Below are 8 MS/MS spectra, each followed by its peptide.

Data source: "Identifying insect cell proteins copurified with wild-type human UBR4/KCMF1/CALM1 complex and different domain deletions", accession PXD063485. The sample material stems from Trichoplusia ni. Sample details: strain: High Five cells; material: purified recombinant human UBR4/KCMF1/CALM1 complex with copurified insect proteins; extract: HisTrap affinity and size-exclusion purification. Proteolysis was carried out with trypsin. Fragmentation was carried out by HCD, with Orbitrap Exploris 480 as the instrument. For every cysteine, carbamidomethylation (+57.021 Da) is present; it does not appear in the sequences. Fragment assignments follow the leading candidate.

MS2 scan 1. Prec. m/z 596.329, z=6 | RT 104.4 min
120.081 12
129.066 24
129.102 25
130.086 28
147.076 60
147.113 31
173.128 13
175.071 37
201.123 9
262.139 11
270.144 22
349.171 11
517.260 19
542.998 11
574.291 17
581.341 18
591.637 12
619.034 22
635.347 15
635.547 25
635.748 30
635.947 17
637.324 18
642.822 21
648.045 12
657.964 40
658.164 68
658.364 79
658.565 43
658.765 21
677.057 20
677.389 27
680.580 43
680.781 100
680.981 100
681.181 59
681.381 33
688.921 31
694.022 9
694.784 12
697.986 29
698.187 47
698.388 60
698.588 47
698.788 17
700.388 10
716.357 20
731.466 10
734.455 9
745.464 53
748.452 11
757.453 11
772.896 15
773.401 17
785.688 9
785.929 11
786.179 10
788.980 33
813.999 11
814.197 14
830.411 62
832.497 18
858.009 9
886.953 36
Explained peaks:
immonium F	120.081
y1-18	129.102
y1-17	130.086
a2	147.076
y1	147.113
b2	175.071
y2	262.139
b3-18	270.144
y3	349.171
y5	517.260
y10^2+	574.291
y15^3+	591.637
y16^3+	637.324
y11^2+	642.822
b19^3+	677.057
b19^3+ 13C	677.389
y12^2+	716.357
b14^2+	748.452
y13^2+	772.896
y13^2+ 13C	773.401
y14^2+	830.411
b16^2+	832.497
y15^2+	886.953
First choice: SSLLAVLGRREVTIPAHIDIFHLTREMPASDK (prob. 90%)
Calculated mass: 3571.9297 Da
Intensity explained: 31%
Backbone bonds with an ion: 13 of 31

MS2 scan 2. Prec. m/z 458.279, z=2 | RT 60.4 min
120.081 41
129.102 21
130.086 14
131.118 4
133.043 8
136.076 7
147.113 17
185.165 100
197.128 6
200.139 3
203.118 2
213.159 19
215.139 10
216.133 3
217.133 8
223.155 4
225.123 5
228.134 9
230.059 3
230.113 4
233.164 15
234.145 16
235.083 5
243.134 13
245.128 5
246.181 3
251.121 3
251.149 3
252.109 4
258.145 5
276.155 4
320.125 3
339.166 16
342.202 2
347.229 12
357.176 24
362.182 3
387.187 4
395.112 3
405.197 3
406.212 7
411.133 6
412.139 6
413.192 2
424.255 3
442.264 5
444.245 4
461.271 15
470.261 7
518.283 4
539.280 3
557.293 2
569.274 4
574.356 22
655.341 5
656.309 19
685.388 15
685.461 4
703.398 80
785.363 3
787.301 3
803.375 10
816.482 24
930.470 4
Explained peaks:
y1-18	129.102
y1-17	130.086
y1	147.113
a2	185.165
int LN-28	200.139
b2	213.159
int IE-28	215.139
y2-18	216.133
int IE-18	225.123
int LN	228.134
y2	234.145
int IE	243.134
int ELN-18	339.166
b3	342.202
y3	347.229
int ELN	357.176
y4-17	444.245
y4	461.271
int IELN	470.261
y5	574.356
y6-18	685.388
y6	703.398
y7	816.482
First choice: VIELNLSK (prob. 99%)
Calculated mass: 914.5437 Da
Intensity explained: 65%
Backbone bonds with an ion: 7 of 7

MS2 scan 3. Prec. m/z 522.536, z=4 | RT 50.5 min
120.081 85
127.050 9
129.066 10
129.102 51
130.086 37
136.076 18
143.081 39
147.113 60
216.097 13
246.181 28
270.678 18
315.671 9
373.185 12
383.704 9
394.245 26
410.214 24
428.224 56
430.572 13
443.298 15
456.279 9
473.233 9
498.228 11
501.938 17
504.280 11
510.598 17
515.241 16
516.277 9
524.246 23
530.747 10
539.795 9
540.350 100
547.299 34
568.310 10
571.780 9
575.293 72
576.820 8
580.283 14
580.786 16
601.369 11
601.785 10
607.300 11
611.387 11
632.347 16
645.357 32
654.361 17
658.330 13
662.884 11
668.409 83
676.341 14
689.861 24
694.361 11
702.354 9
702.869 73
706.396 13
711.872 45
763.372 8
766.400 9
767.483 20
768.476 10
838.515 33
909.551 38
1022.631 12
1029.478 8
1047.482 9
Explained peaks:
immonium F	120.081
int GA	129.066
y1-18	129.102
y1-17	130.086
int AA	143.081
y1	147.113
int SQ	216.097
y5^2+	270.678
b7-18^2+	373.185
int PPAK	394.245
b4-18	410.214
b4	428.224
y4	443.298
b10-18^2+	524.246
y5	540.350
a5	547.299
b5	575.293
b11-18^2+	580.786
y6	611.387
b6-18	658.330
y14^2+	662.884
y7	668.409
b6	676.341
y15^2+	706.396
b7	763.372
y8	767.483
y9	838.515
y10	909.551
y11	1022.631
b10-18	1047.482
First choice: RSPSFTSSSQIAAVGAPPAKK (prob. 99%)
Calculated mass: 2086.1171 Da
Intensity explained: 64%
Backbone bonds with an ion: 13 of 20

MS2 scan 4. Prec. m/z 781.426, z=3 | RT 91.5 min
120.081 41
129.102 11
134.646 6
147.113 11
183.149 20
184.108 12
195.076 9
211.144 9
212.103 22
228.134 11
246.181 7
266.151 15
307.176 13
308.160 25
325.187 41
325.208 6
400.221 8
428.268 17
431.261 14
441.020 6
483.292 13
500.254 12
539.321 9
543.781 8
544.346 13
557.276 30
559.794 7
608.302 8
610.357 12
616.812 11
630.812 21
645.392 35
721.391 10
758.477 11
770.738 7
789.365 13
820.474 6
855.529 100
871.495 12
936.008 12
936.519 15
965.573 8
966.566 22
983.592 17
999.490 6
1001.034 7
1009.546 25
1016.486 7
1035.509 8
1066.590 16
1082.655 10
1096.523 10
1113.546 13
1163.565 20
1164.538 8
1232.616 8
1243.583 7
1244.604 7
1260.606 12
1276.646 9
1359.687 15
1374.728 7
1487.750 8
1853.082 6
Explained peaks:
immonium F	120.081
y1-18	129.102
y1	147.113
int PL-28	183.149
a2	184.108
b2-17	195.076
int PL	211.144
b2	212.103
int VQ	228.134
y2	246.181
b3-18	307.176
b3-17	308.160
b3	325.187
int TLNA	400.221
y8^2+	428.268
y4	431.261
y9-18^2+	483.292
b8^2+	500.254
int PITLN	539.321
y5	544.346
b9^2+	557.276
int PITLNA	610.357
b10^2+	630.812
y6	645.392
y7	758.477
y8	855.529
y15^2+	871.495
y16^2+	936.008
y9-18	965.573
y9-17	966.566
y9	983.592
y17-17^2+	1001.034
y17^2+	1009.546
y10	1082.655
b9-17	1096.523
b9	1113.546
a10	1232.616
b10-17	1243.583
b10	1260.606
b11	1359.687
b12	1487.750
First choice: NPLFEQRNNFVQPITLNAVK (prob. 99%)
Calculated mass: 2341.2543 Da
Intensity explained: 77%
Backbone bonds with an ion: 15 of 19

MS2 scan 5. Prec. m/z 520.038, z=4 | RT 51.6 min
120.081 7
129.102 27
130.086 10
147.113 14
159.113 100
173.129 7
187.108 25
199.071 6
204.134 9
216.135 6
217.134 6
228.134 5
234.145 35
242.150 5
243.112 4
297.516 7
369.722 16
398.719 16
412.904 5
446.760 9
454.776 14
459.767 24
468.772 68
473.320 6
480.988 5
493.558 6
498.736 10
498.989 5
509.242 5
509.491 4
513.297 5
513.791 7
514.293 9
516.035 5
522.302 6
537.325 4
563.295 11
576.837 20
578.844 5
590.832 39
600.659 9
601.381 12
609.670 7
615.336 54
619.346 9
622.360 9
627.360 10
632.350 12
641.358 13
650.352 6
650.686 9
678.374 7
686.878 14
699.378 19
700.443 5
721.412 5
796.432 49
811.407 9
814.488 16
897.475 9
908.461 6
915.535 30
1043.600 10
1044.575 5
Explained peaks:
immonium F	120.081
y1-18	129.102
y1-17	130.086
y1	147.113
y2-18	216.135
y2	234.145
b7^2+	369.722
y7^2+	398.719
b9-18^2+	459.767
b9^2+	468.772
b5-17	537.325
int PPRPD	563.295
b11^2+	590.832
b17^3+	615.336
b12-18^2+	632.350
b12^2+	641.358
y6	699.378
b7-17	721.412
y7	796.432
y8	897.475
First choice: GRRALPSPTPFTPPRPDSK (prob. 90%)
Calculated mass: 2076.1229 Da
Intensity explained: 48%
Backbone bonds with an ion: 7 of 18

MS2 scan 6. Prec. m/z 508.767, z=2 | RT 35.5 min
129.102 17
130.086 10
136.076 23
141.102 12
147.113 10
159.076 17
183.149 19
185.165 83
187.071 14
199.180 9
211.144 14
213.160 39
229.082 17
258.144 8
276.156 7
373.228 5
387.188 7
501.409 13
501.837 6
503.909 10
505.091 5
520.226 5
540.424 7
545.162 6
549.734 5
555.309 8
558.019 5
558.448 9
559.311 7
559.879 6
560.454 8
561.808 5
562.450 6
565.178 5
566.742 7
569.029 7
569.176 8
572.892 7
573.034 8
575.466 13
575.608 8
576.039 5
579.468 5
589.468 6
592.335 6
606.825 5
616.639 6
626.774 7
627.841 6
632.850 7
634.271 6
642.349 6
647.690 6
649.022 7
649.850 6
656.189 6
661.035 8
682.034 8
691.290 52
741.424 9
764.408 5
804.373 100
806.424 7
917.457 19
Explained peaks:
y1-18	129.102
y1-17	130.086
y1	147.113
a2	185.165
b2	213.160
y2-18	258.144
y2	276.156
y3-18	387.188
y4	520.226
y5	634.271
y6	691.290
y7	804.373
y8	917.457
First choice: VLLGNDEEK (prob. 99%)
Calculated mass: 1015.5186 Da
Intensity explained: 46%
Backbone bonds with an ion: 7 of 8

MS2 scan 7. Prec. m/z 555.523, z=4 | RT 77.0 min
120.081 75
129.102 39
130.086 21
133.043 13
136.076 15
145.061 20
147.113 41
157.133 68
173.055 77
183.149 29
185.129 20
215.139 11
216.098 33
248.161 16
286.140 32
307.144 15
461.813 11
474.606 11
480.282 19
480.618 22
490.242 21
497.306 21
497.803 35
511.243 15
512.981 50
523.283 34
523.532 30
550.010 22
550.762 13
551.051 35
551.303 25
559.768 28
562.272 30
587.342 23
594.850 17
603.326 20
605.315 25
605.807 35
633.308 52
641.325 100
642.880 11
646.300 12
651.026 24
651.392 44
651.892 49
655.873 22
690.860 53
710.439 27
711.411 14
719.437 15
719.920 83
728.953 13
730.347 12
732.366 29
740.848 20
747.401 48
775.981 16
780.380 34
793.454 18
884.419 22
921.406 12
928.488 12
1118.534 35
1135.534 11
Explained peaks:
immonium F	120.081
y1-18	129.102
y1-17	130.086
immonium Y	136.076
y1	147.113
b4	490.242
b5	603.326
y10^2+	646.300
b6	732.366
b8	928.488
First choice: ARDFIEPVHMFDYNHISK (prob. 90%)
Calculated mass: 2218.0630 Da
Intensity explained: 15%
Backbone bonds with an ion: 5 of 17

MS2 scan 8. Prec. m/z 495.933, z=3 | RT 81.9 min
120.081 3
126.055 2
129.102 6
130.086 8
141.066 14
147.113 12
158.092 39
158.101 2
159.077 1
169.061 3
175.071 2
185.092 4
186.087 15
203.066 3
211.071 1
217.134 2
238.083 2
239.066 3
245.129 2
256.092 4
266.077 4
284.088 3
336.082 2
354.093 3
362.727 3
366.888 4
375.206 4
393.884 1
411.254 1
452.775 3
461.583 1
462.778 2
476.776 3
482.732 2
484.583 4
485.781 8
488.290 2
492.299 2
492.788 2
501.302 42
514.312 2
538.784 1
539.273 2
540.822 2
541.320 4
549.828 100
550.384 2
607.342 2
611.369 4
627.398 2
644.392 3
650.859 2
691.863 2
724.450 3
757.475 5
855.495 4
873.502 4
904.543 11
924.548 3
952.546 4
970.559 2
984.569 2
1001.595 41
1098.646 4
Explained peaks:
immonium F	120.081
y1-18	129.102
y1-17	130.086
int AS-18	141.066
y1	147.113
a2	158.092
int AS	159.077
b2-17	169.061
int SD-28	175.071
b2	186.087
int SD	203.066
int PF-28	217.134
int PF	245.129
b3-17	256.092
y3	375.206
y7^2+	452.775
y4	488.290
y8-17^2+	492.788
y8^2+	501.302
int PFLR	514.312
y9-17^2+	541.320
y9^2+	549.828
y10^2+	607.342
int PPFLR	611.369
int PFLRL	627.398
y5	644.392
y11^2+	650.859
int PPFLRL	724.450
y6	757.475
y7	904.543
y8-17	984.569
y8	1001.595
y9	1098.646
First choice: NASDPPFLRLPMK (prob. 99%)
Calculated mass: 1484.7810 Da
Intensity explained: 80%
Backbone bonds with an ion: 10 of 12